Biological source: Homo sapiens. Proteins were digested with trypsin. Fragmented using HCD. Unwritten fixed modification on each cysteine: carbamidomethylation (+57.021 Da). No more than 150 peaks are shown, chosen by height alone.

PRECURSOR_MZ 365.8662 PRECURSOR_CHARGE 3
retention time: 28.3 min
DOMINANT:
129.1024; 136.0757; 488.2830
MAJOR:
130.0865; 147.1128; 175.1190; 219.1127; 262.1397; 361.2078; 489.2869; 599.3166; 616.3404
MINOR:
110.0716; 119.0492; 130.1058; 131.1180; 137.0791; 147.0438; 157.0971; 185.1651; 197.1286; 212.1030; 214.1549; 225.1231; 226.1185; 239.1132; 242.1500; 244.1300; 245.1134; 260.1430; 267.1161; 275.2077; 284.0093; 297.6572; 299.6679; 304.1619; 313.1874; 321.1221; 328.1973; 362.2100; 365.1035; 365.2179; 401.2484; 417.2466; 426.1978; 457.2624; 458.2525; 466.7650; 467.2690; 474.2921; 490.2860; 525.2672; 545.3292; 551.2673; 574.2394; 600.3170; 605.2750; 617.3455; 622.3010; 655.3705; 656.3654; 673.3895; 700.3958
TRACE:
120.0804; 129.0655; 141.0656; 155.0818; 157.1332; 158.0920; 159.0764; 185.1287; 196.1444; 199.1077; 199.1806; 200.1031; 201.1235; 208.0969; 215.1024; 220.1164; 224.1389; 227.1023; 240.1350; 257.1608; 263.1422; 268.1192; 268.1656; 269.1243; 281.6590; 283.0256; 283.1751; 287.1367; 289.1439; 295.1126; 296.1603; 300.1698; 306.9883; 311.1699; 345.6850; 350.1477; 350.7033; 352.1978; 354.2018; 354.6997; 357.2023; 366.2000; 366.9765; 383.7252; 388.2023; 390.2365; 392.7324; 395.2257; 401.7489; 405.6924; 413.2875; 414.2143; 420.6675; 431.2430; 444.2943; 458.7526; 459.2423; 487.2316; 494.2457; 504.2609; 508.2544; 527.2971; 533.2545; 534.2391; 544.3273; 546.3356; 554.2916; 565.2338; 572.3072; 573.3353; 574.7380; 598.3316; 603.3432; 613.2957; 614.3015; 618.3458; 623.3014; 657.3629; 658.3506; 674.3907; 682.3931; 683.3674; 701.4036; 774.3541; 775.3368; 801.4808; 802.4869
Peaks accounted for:
129.1024,y1-H2O
130.0865,y1-NH3
130.1058,y1-H2O iso1
136.0757,imm(Y)
137.0791,imm(Y) iso1
147.1128,y1
244.1300,y2-H2O
245.1134,y2-NH3
262.1397,y2
263.1422,y2 iso1
267.1161,a2
268.1192,a2 iso1
295.1126,b2
313.1874,internal QAI
328.1973,internal KQA
361.2078,y3
362.2100,y3 iso1
388.2023,internal MKQ
392.7324,y7-NH3++
401.2484,y7++
401.7489,y7++ iso1
457.2624,y4-NH3
458.2525,y8-NH3++
458.7526,y8-NH3++ iso1
466.7650,y8++
467.2690,y8++ iso1
474.2921,y4
533.2545,b4-H2O
534.2391,b4-NH3
545.3292,y5
546.3356,y5 iso1
551.2673,b4
605.2750,b5-NH3
622.3010,b5
623.3014,b5 iso1
655.3705,y6-H2O
656.3654,y6-NH3
657.3629,y6-NH3 iso1
673.3895,y6
674.3907,y6 iso1
801.4808,y7
802.4869,y7 iso1
Potential peptides:
- YMKQAIVDK (confidence 99%)
Chemical formula: C49H82N12O14S
Intensity explained: 47%
Backbone bonds with an ion: 8 of 8